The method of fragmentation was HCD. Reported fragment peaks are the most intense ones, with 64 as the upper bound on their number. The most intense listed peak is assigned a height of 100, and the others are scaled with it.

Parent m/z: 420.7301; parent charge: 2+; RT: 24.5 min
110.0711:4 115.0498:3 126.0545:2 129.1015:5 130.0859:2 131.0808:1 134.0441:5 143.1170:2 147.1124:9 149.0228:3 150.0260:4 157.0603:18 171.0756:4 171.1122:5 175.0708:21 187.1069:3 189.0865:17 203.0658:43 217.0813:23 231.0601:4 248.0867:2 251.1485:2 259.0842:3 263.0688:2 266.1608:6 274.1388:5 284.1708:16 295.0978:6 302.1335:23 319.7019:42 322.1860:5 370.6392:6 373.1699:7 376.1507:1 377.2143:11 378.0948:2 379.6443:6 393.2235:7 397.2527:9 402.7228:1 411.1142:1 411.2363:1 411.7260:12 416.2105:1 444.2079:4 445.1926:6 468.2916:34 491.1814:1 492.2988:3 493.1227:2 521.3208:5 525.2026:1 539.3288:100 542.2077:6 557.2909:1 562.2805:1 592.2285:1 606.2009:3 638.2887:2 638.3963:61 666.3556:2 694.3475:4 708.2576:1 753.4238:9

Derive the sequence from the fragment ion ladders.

The 2+ precursor at m/z 420.7301 corresponds to a neutral mass of 839.446 Da.

y-ion series, C-terminus onward, starting at 19.018 (water plus a proton):
y1 147.1124: +128.0946 = K
y2 284.1708: +137.0584 = H
y3 397.2527: +113.0819 = L/I
y4 468.2916: +71.0389 = A
y5 539.3288: +71.0372 = A
y6 638.3963: +99.0675 = V
y7 753.4238: +115.0275 = D
Last y ion to whole peptide (MH+): 87.03 = S

b-ion ladder, read starting at the N-terminus, from a single proton (1.007):
b2 203.0658: +202.0585 = tentatively A + M, or D + S, order unknown
b3 302.1335: +99.0677 = V
b4 373.1699: +71.0364 = A
b5 444.2079: +71.0380 = A
b6 557.2909: +113.0830 = L/I
b7 694.3475: +137.0566 = H
(MH+ - H2O) less the final b ion: 128.09 = K

Calculated mass 839.450 Da; matched peptide SDVAALHK. These steps cannot tell L from I.

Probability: 99%
Assignments:
  110.07 imm. H
  129.10 y1-H2O+
  130.09 y1-NH3+
  143.12 internal VA-CO
  147.11 y1+
  171.11 internal VA
  175.07 a2+
  203.07 b2+
  251.15 internal LH
  266.16 y2-H2O+
  274.14 a3+
  284.17 y2+
  302.13 b3+
  319.70 y6++
  322.19 internal ALH
  373.17 b4+
  377.21 y7++
  393.22 internal AALH
  397.25 y3+
  411.73 precursor-H2O++
  416.21 a5+
  444.21 b5+
  468.29 y4+
  539.33 y5+
  557.29 b6+
  638.40 y6+
  666.36 a7+
  694.35 b7+
  753.42 y7+